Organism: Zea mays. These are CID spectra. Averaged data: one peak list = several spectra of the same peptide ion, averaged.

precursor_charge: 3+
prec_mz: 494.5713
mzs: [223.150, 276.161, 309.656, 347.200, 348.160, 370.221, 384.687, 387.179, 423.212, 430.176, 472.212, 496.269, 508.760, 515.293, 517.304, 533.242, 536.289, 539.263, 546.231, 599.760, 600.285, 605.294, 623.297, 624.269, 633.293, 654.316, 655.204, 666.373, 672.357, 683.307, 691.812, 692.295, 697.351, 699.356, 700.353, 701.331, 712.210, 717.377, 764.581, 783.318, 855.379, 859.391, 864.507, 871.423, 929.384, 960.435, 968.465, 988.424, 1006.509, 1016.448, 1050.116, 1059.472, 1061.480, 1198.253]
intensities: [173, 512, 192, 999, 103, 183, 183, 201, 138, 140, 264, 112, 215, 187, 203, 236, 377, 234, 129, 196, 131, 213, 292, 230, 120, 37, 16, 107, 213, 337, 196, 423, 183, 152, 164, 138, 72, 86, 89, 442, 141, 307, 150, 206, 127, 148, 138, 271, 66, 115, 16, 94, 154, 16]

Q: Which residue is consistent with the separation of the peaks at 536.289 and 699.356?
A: The peaks are 163.067 apart, matching tyrosine (Y) with residue mass 163.063.

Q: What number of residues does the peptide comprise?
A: 11 residues in total.

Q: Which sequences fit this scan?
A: VWHLYC(cam)EFATR
Match probability: 99%

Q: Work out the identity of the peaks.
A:
276.161 → y_2
347.200 → y_3
423.212 → b_3
536.289 → b_4
600.285 → internal-WHLY
605.294 → y_5-H2O
623.297 → y_5
654.316 → b_10^2
683.307 → y_10-NH3^2
691.812 → y_10^2
699.356 → b_5
783.318 → y_6
859.391 → b_6
929.384 → y_7-NH3
960.435 → a_7
988.424 → b_7
1059.472 → y_8

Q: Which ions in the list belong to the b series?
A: b3, b4, b5, b6, b7 and b10.

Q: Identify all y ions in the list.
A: y2, y3, y5, y6, y8 and y10.

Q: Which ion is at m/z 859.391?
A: m/z: 859.391 | Ion: b_6 | Description: the first 6 residues (VWHLYC), charge 1+